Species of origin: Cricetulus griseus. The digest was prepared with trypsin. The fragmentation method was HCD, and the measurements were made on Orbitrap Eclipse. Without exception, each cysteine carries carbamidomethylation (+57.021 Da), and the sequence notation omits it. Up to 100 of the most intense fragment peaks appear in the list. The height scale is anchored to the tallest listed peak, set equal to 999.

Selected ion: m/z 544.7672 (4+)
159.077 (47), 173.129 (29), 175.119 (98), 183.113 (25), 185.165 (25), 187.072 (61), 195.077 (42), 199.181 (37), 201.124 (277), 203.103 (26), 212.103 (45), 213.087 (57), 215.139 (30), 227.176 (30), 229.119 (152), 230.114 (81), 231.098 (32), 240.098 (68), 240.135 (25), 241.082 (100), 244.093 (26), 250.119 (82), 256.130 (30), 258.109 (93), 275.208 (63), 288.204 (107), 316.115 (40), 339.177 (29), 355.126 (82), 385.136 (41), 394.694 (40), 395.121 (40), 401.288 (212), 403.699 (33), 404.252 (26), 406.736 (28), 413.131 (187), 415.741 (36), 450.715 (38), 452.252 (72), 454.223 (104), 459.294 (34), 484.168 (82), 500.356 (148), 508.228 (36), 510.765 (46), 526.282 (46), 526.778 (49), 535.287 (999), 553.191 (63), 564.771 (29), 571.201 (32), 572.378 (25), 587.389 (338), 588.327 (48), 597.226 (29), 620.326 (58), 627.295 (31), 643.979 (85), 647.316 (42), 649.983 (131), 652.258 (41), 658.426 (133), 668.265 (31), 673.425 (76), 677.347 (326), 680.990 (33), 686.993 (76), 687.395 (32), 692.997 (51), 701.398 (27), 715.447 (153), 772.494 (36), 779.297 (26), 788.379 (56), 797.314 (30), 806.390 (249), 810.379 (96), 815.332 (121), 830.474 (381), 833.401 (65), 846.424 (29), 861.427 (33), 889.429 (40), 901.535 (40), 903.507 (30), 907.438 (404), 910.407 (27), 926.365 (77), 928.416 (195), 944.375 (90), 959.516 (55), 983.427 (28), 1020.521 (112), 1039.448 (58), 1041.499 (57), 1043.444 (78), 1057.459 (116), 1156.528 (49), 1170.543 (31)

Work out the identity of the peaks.
a2+ 201.124
b2+ 229.119
y2+ 275.208
y6++ 339.177
y7-H2O++ 394.694
y7++ 403.699
y3+ 404.252
y8++ 454.223
y9++ 510.765
y5+ 620.326
y18+++ 649.983
y6+ 677.347
y19+++ 692.997
y7-H2O+ 788.379
y7+ 806.390
y8-H2O+ 889.429
y8+ 907.438
y9+ 1020.521
b10+ 1043.444
b11+ 1156.528

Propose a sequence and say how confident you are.
1) VEGTDGHEAFLLTEGSEEKK (0.99)

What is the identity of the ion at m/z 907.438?
m/z 907.438 is assigned as y8+, that is, the last 8 residues (TEGSEEKK), charge 1+.